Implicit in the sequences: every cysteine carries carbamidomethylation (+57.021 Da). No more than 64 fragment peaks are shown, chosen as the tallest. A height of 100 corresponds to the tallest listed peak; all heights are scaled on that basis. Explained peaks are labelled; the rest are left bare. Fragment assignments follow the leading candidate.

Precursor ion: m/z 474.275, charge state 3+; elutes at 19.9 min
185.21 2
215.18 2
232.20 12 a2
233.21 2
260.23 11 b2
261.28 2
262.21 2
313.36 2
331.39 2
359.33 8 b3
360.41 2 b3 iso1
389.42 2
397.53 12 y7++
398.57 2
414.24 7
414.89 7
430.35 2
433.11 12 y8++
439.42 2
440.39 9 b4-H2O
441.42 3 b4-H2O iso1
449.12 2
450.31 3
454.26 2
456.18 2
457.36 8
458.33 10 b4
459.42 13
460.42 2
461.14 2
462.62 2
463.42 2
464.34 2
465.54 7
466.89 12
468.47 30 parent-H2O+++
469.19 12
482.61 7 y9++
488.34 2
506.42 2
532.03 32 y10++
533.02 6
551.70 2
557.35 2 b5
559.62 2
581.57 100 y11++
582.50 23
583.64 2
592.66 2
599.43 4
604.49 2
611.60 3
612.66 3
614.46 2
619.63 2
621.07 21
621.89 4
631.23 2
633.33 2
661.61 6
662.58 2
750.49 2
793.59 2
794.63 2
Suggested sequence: CVVVVAPAHVITR - secure, 99%
Modifications: only the fixed ones
Chemical formula: C63H109N19O16S
Calculated monoisotopic mass: 1419.8020 Da
Matched intensity: 55%
Backbone bonds with an ion: 5 of 12
Taxon: Leishmania infantum
Measured neutral mass: 1419.803 Da
Order not shown by the fragments: C1-V2, P7-R13

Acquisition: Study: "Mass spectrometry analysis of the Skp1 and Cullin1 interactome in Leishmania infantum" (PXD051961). Sample species: Leishmania infantum. Sample details: material: promastigote cells; genotype: 3xmyc-mCherry::CUL1 tagged; treatment: anti-myc pull-down, bait CUL1; extract: anti-myc immunoprecipitate, on-bead tryptic digest. The protease here was trypsin. The measurements used LTQ Orbitrap Velos as the mass spectrometer and CID for fragmentation. Fragment masses are of low resolution, good to about 0.5 m/z.